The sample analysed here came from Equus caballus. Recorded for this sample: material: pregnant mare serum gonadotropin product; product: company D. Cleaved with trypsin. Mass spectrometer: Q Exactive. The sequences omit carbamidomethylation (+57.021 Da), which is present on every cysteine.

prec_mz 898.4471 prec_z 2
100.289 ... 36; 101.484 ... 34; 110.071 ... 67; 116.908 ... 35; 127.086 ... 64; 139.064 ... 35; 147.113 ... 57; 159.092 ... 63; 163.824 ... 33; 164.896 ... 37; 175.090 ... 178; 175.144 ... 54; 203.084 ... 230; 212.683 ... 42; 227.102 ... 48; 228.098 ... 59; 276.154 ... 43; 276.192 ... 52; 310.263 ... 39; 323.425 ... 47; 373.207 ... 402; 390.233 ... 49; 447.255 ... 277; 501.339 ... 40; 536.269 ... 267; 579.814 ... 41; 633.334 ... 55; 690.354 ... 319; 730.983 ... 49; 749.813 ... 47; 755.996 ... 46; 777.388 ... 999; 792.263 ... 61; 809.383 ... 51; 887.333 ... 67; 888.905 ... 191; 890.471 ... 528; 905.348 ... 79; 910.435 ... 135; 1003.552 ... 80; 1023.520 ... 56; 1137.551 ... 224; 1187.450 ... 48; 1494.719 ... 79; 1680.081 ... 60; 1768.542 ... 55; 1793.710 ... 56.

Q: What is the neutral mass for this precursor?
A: A neutral mass of 1794.880 Da follows from (m/z − 1.00728) × 2.

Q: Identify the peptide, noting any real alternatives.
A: AMVGSNVNLTCIYPEK
Reliability: 90%
Not ruled out: -

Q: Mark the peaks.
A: [(147.11, "y1"), (175.09, "a2"), (203.08, "b2"), (276.15, "y2"), (373.21, "y3"), (536.27, "y4"), (809.38, "y6"), (910.44, "y7"), (1023.52, "y8"), (1137.55, "y9"), (1494.72, "y13")]

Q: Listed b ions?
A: b2.

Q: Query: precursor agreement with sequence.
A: The expected m/z is 898.4395, making the error +8.5 ppm.

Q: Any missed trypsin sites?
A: Missed cleavages: none.

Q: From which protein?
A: ICOS ligand (ICOSLG, A0A9L0TUF8), residues 27 to 42.